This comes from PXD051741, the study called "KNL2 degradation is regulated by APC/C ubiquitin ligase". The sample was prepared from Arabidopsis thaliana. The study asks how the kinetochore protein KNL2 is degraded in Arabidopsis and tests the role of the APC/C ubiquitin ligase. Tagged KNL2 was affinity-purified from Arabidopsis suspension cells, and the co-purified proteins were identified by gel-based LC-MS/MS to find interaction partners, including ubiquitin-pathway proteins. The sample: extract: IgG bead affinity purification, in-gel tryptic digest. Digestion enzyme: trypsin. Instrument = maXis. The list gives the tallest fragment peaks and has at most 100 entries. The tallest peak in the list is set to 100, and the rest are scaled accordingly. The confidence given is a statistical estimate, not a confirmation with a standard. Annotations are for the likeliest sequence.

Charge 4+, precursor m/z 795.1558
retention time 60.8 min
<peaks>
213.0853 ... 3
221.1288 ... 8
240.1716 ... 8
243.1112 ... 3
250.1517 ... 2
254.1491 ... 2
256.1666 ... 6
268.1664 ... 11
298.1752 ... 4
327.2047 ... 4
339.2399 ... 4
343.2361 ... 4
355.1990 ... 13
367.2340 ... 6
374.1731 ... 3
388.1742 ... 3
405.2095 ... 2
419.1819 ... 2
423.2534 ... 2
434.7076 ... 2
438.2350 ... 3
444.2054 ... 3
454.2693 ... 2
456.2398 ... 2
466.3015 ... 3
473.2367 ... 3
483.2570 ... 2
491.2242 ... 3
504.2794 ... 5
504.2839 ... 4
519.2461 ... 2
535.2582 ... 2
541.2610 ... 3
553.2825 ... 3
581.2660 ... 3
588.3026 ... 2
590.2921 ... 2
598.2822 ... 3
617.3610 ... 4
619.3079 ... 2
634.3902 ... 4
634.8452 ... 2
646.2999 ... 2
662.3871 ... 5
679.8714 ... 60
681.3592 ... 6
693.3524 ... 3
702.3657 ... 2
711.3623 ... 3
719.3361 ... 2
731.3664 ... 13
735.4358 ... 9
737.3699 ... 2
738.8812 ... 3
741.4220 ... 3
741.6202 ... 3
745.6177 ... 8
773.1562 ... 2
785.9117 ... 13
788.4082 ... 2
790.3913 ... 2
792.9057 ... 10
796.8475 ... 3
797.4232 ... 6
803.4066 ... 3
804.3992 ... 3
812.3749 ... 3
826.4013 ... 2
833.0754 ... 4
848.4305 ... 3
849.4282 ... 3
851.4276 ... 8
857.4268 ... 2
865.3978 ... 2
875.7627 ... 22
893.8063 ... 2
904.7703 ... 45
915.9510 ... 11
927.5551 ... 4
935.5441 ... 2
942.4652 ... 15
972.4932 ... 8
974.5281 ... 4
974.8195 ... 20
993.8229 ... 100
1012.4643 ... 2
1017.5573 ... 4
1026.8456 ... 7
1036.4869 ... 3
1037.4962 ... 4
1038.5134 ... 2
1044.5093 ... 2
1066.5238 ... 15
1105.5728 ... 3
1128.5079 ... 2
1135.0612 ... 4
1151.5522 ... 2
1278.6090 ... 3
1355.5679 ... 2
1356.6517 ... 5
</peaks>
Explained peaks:
213.0853 → int PD
254.1491 → int VGP
256.1666 → b3
268.1664 → int GPI
298.1752 → int PIS
327.2047 → int NVI
355.1990 → int GPIS
367.2340 → int VGPI
374.1731 → int MLE
405.2095 → y3
466.3015 → b5
504.2794 → y4
541.2610 → int PISGAD
617.3610 → y5
679.8714 → y12++
711.3623 → y19+++
731.3664 → y27++++
738.8812 → b15++
745.6177 → y28++++
785.9117 → y14++
804.3992 → b16++
833.0754 → y22+++
851.4276 → y15++
875.7627 → y24+++
904.7703 → y25+++
915.9510 → y16++
942.4652 → y26+++
972.4932 → y17++
974.5281 → y9
974.8195 → y27+++
993.8229 → y28+++
1026.8456 → y29+++
1066.5238 → y19++
1135.0612 → y20++
1356.6517 → y25++
Best match: VVGPISGADLHGMLEMPDLRDGSNVIVTER [very strong, 99%]
Explained intensity: 68%
Bond coverage: 18 of 29
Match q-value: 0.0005
Source protein: Desmoglein-1 (DSG1, Q02413)
Protein positions: 868-897
Taxon: Homo sapiens
Precursor neutral mass: 3176.594 Da
Residues the ladder does not order: G7-A8, D9-L10, G12-M13, P17-D18, L19-D21, G22-V25, T28-R30